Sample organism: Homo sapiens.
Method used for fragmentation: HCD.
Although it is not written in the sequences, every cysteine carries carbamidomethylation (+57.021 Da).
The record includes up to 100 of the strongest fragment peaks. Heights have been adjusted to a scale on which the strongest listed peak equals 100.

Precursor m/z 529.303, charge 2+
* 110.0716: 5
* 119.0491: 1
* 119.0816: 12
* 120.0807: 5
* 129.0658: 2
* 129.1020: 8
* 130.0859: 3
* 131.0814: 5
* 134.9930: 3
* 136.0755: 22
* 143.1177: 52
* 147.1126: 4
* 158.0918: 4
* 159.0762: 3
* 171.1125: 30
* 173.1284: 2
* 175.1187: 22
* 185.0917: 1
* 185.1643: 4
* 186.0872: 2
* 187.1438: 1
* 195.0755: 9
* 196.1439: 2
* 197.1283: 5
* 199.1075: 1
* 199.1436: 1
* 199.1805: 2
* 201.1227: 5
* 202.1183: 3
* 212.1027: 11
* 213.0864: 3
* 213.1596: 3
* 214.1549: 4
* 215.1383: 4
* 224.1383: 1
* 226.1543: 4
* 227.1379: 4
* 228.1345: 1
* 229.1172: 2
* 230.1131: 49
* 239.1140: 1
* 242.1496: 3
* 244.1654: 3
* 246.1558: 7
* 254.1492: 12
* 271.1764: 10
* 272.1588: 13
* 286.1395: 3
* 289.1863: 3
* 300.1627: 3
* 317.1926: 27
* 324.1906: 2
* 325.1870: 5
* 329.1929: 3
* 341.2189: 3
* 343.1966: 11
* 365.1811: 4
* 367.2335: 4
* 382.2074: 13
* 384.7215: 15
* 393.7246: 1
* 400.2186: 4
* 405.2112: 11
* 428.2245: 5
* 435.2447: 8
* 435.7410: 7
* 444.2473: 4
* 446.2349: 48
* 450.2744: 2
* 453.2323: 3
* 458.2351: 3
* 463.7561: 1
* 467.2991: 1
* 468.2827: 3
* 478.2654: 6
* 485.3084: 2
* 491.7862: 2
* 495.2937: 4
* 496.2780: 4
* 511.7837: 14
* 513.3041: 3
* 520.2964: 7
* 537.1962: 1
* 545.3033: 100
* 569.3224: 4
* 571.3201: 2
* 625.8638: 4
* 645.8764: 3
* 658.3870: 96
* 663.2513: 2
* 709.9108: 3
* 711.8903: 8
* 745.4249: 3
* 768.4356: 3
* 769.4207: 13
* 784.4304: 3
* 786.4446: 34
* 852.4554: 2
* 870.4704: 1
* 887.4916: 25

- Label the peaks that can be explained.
  y1 +R at 175.1187, y2 +A at 246.1558, y3 +A at 317.1926, y4 +E at 446.2349, y5 +V at 545.3033, y6 +L at 658.3870, y7 +Q at 786.4446, y7 2+ at 393.7246, y8 +T at 887.4916, y8 2+ at 444.2473, b2 +GL at 171.1125, b3 +T at 272.1588, b4 +Q at 400.2186, b5 +L at 513.3041, y1-NH3 at 158.0918, y3-NH3 at 300.1627, y4-H2O at 428.2245, y7-H2O at 768.4356, y7-NH3 at 769.4207, y7-H2O 2+ at 384.7215, y8-NH3 at 870.4704, y8-H2O 2+ at 435.2447, y8-NH3 2+ at 435.7410, y9-H2O 2+ at 491.7862, b3-H2O at 254.1492, b4-H2O at 382.2074, b5-H2O at 495.2937, b5-NH3 at 496.2780, a2 at 143.1177, a3 at 244.1654, a5 at 485.3084, p-H2O 2+ at 520.2964, int. LV-CO at 185.1643, int. LT-CO at 187.1438, int. LT-H2O at 197.1283, int. VE-CO at 201.1227, int. TQ-CO at 202.1183, int. TQ-H2O at 212.1027, int. LV at 213.1596, int. QL-CO at 214.1549, int. LT at 215.1383, int. VE at 229.1172, int. TQ at 230.1131, int. QL at 242.1496, int. LTQ-H2O at 325.1870, int. QLV at 341.2189, int. LTQ at 343.1966

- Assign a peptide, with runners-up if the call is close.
  GLTQLVEAAR - 0.99

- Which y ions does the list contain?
  y1, y2, y3, y4, y5, y6, y7 and y8.